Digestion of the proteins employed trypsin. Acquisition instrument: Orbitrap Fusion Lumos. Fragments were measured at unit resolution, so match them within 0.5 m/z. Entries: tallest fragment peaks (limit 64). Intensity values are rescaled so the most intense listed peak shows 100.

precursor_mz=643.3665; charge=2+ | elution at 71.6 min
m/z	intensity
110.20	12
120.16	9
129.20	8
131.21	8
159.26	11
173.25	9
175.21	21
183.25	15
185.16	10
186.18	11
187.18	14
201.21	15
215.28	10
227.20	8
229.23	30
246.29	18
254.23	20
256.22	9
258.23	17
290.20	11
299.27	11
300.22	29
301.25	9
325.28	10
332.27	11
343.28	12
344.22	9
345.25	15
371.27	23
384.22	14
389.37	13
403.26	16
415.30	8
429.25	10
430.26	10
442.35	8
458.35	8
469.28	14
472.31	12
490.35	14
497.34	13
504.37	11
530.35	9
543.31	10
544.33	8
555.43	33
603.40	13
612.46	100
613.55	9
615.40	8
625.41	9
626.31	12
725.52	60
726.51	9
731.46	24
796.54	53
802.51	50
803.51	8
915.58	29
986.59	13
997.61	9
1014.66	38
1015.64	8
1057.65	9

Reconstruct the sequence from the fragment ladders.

For the precursor at m/z 643.3665 in charge state 2+, the neutral mass is 1284.718 Da.

y series (read from the C-terminus; start 19.018, water plus a proton):
y1 175.21: +156.19 = R
y2 246.29: +71.08 = A
y3 345.25: +98.96 = V
y4 458.35: +113.10 = L/I
y5 555.43: +97.08 = P
y6 612.46: +57.03 = G
y7 725.52: +113.06 = L/I
y8 796.54: +71.02 = A
y(n) 1014.66: +218.12 = a gap (could be A + F, or A + M(+15.99), or M + S, in either order)
MH+ minus the last y ion: 271.07 = a gap (could be D + R, in either order)

In the b series, reading runs from the N-terminus and begins at a proton (1.007):
b2 159.26: +158.25 = a gap (could be A + S, or G + T, in either order)
b(n) 490.35: +331.09 = a gap, left open
b(n) 731.46: +241.11 = a gap (could be K/Q + L/I, in either order)

From b 159.26, y 1014.66 and the neutral mass: 112.81 = L/I

Result: <158.25>L<218.12>ALGPLVAR, incomplete where a mass is shown. Any L could be I.

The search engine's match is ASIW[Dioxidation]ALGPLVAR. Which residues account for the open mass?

The gap of 158.25 is AS, calculated 158.069.
The gap of 218.12 is W[Dioxidation], calculated 218.069.
The peptide's calculated mass is 1284.719 Da.

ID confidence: 90%
Fragment ions: 131.21 = a2, 159.26 = b2, 175.21 = y1, 229.23 = y2-NH3, 246.29 = y2, 254.23 = b3-H2O, 345.25 = y3, 458.35 = y4, 472.31 = b4-H2O, 490.35 = b4, 543.31 = b5-H2O, 555.43 = y5, 612.46 = y6, 613.55 = y6 isotope, 725.52 = y7, 726.51 = y7 isotope, 731.46 = b7, 796.54 = y8, 997.61 = y9-NH3, 1014.66 = y9, 1015.64 = y9 isotope